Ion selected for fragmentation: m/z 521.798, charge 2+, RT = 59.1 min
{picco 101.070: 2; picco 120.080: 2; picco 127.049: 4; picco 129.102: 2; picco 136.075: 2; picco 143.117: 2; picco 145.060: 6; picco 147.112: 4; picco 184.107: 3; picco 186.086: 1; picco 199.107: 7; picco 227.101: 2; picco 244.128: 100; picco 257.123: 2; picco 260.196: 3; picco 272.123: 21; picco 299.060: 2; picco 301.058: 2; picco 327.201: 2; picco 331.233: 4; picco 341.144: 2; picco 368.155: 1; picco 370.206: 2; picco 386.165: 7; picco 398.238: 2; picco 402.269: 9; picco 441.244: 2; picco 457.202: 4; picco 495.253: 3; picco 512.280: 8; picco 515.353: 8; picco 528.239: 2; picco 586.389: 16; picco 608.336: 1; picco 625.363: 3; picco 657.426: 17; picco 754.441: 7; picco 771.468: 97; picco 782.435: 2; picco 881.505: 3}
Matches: {"[Carbamidomethyl]-DVNAAIAAIK": 0.55, "D[Carbamidomethyl]VNAAIAAIK": 0.10}
Same sequence; the site is what is uncertain.
Measured neutral mass: 1041.581 Da
Fragment matches under the best match: y1-H2O 129.102, a1 145.060, y1 147.112, internal NA 186.086, a2 244.128, internal NAA 257.123, y2 260.196, b2 272.123, internal AAIA 327.201, y3 331.233, b3-H2O 368.155, internal NAAI 370.206, b3 386.165, y4 402.269, b4 457.202, y5 515.353, b5 528.239, y6 586.389, y7 657.426, y8-NH3 754.441, y8 771.468

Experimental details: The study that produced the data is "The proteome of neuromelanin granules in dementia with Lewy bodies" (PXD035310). The analysed material came from Homo sapiens. Digestion enzyme: trypsin. Instrument and fragmentation method: Orbitrap Fusion Lumos, HCD.